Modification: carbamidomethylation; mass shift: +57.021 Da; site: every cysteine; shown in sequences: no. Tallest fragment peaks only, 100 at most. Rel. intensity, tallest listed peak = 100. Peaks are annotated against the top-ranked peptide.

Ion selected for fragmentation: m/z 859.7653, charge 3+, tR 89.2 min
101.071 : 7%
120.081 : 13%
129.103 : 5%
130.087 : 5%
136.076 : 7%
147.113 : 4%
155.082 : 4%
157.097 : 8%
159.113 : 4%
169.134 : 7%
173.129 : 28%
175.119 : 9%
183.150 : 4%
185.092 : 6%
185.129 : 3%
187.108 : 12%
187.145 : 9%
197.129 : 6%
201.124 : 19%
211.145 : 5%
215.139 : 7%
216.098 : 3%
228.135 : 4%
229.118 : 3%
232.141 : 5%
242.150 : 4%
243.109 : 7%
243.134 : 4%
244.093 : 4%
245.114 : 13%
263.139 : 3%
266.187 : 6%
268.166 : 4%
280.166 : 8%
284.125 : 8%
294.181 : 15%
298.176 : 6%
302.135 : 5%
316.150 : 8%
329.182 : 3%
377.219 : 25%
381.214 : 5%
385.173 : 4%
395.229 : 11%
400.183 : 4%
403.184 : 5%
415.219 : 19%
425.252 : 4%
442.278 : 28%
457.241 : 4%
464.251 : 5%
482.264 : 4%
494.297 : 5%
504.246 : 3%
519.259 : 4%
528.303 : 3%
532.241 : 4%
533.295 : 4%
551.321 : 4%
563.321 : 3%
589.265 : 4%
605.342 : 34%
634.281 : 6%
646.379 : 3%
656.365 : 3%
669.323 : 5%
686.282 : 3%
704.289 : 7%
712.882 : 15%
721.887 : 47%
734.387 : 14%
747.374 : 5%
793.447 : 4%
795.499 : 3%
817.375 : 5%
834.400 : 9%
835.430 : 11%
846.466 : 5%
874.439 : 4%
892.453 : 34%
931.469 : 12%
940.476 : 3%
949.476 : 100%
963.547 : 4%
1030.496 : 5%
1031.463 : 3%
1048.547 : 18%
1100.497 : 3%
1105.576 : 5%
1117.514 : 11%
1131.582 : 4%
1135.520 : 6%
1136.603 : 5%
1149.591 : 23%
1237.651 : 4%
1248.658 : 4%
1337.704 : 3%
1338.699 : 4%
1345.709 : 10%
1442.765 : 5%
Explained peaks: y1 +R = 175.119, y2 +G = 232.141, y4 +PL = 442.278, y5 +Y = 605.342, y6 +E = 734.387, y7 +T = 835.430, y8 +G = 892.453, y9 +G = 949.476, y10 +V = 1048.547, y11 +T = 1149.591, y12 +V = 1248.658, y13 +P = 1345.709, y14 +P = 1442.765, y14 2+ = 721.887, y22 2+ = 1131.582, b2 +SL = 201.124, b3 +D = 316.150, b4 +S = 403.184, b8 = 834.400, b11 +DVS = 1135.520, y4-NH3 = 425.252, y8-H2O = 874.439, y9-H2O = 931.469, y14-H2O 2+ = 712.882, b4-H2O = 385.173, b5-H2O = 532.241, b6-H2O = 589.265, b7-NH3 = 704.289, b8-NH3 = 817.375, b10-NH3 = 1031.463, b11-H2O = 1117.514, a2 = 173.129, int. VG-CO = 129.103, int. VG = 157.097, int. VS-CO = 159.113, int. PV-CO = 169.134, int. PL-CO = 183.150, int. SP = 185.092, int. VS = 187.108, int. PV = 197.129, int. PL = 211.145, int. GGT = 216.098, int. NL = 228.135, int. LD = 229.118, int. PLG = 268.166, int. PVT-H2O = 280.166, int. DVS-H2O = 284.125, int. PPV = 294.181, int. PVT = 298.176, int. DVS = 302.135, int. VSPP = 381.214, int. PPVT = 395.229, int. GNLD = 400.183, int. LDVS = 415.219, int. PPVTV = 494.297, int. PPVTVG = 551.321, immonium F = 120.081, immonium Y = 136.076
Possible sequences:
1. SLDSFGNLDVSPPVTVGGTEYPLGR (prob. 99%)
Chemical formula: C114H177N29O39; Theoretical neutral mass: 2576.2758 Da; From protein: Protein-arginine deiminase type-1 (PADI1, Q9ULC6); Protein's organism: Homo sapiens; Measured neutral mass: 2576.274 Da

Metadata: The sample originates from Homo sapiens. The sample: material: saliva; clinical group: healthy; fraction: 2. The fragments were produced by HCD.